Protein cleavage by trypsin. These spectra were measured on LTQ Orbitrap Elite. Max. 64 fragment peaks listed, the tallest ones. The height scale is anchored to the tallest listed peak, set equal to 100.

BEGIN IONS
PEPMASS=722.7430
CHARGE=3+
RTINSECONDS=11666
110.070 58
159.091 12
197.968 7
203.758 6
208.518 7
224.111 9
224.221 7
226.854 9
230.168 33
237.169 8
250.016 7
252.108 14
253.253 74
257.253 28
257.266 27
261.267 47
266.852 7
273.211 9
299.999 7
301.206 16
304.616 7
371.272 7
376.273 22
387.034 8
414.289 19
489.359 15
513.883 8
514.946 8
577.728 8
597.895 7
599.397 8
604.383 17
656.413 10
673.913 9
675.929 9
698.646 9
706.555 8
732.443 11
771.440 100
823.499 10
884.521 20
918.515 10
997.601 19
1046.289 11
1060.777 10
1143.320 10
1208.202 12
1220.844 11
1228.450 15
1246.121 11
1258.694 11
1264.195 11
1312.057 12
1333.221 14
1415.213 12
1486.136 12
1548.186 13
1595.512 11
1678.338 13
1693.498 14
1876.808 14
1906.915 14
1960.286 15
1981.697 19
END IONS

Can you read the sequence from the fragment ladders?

The precursor is at m/z 722.7430, its charge is 3+, and its neutral mass is 2165.207 Da.

The y series is read from the C-terminus and starts from water plus a proton (19.018):
y1 376.273: +357.255 = K(+229.16)
y2 489.359: +113.086 = L/I
y3 604.383: +115.024 = D
y4 732.443: +128.060 = Q
y5 918.515: +186.072 = W
Beyond the last y ion, up to the whole peptide (MH+): 1247.70 = residues not identified by this step

With a proton (1.007) as the starting point, the b ladder from the N-terminus reads:
b1 301.206: +300.199 = A with the terminal +229.16
b2 414.289: +113.083 = L/I
b4 656.413: +242.124 = a gap that could be E + L/I
b5 771.440: +115.027 = D
b6 884.521: +113.081 = L/I
b7 997.601: +113.080 = L/I

Across the two ladders, b 997.601 to the complement of y 918.515: 251.11 = a gap that could be H + N

Result: [+229.1629]-AL<242.124>DLL<251.11>WQDLK[+229.1629], incomplete where a mass is shown. Read L as L or I.

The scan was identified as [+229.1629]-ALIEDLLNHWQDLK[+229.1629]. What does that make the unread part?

Gap 242.124 -> IE (242.127)
Gap 251.11 -> NH (251.102)
Total: 2165.225 Da calculated, 2165.207 Da from the precursor.

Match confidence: 0.99
Peak assignments:
ion	m/z
y1	376.273
y2	489.359
y3	604.383
y4	732.443
y5	918.515
b1	301.206
b2	414.289
b4	656.413
b5	771.440
b6	884.521
b7	997.601
a1	273.211
imm. H	110.070
imm. W	159.091
tag ion	230.168